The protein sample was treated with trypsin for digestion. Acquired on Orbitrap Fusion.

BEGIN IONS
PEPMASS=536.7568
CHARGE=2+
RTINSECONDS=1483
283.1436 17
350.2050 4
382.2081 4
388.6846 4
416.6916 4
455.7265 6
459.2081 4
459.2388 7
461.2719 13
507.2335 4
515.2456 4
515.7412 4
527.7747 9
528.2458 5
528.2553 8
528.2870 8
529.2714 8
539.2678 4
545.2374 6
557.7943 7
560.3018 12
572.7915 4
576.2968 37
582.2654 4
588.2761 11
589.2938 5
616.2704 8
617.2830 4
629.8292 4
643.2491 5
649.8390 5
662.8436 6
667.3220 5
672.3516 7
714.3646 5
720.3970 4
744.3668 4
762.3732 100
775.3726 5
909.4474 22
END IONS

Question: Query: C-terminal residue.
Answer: The residue is lysine (K).

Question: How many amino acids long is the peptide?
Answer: Number of residues: 8.

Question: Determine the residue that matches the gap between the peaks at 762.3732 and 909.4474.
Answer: Gap: 147.0742 | Match: phenylalanine (F) | Residue mass: 147.0684

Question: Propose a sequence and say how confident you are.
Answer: YFWDDKAK 99%

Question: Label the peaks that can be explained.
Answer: 762.3732 [y(6)]; 576.2968 [y(5)]; 909.4474 [y(7)]; 283.1436 [a(2)]; 461.2719 [y(4)]; 545.2374 [int(WDDK)]; 528.2458 [precursor-NH3^2+]; 744.3668 [y(6)-H2O]

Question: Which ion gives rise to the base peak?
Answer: The ion y(6) accounts for m/z 762.3732: the last 6 residues (WDDKAK), charge 1+.

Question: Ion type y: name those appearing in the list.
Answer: y4, y5, y6 and y7.

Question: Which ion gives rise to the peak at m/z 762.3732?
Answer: The m/z 762.3732 peak is y(6), meaning the last 6 residues (WDDKAK), charge 1+.

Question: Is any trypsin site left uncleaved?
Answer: 1, located after K6.